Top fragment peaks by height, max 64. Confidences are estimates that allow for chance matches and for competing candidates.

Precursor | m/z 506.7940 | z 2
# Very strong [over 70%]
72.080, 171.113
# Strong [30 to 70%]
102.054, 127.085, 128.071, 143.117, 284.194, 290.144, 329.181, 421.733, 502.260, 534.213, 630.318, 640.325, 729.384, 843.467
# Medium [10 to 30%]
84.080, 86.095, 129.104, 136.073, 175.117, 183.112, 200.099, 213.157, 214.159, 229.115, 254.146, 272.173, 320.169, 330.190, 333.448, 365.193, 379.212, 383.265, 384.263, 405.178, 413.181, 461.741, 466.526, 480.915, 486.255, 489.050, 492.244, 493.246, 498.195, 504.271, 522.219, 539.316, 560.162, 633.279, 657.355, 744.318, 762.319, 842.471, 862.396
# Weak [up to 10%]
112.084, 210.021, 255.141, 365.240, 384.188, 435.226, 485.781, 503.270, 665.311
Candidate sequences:
- AVLVQTEPR, secure, 99%
Chemical formula: C44H77N13O14
Calculated mass: 1011.5713 Da
Intensity explained: 46%
Bonds covered: 6 of 8
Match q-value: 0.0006
Order not fixed by the main ion series: A1-V2, T6-E7
Fragment ions: 72.080 [imm. V], 86.095 [imm. L/I], 102.054 [imm. E], 143.117 [a2], 171.113 [b2], 175.117 [y1], 255.141 [y2-NH3], 272.173 [y2], 284.194 [b3], 329.181 [int. VQT], 365.193 [y6++], 383.265 [b4], 384.188 [y3-NH3], 421.733 [y7++], 502.260 [y4], 630.318 [y5], 729.384 [y6], 842.471 [y7]

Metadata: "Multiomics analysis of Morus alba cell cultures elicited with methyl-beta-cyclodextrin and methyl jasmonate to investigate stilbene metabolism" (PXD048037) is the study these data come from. Organism(s): Morus alba. Experimental condition: material: suspension culture cells; extract: total protein, phenol extraction, tryptic digest. The proteins had been digested by trypsin. For these measurements the instrument was 6550 iFunnel Q-TOF LC/MS and fragmentation was done by CID.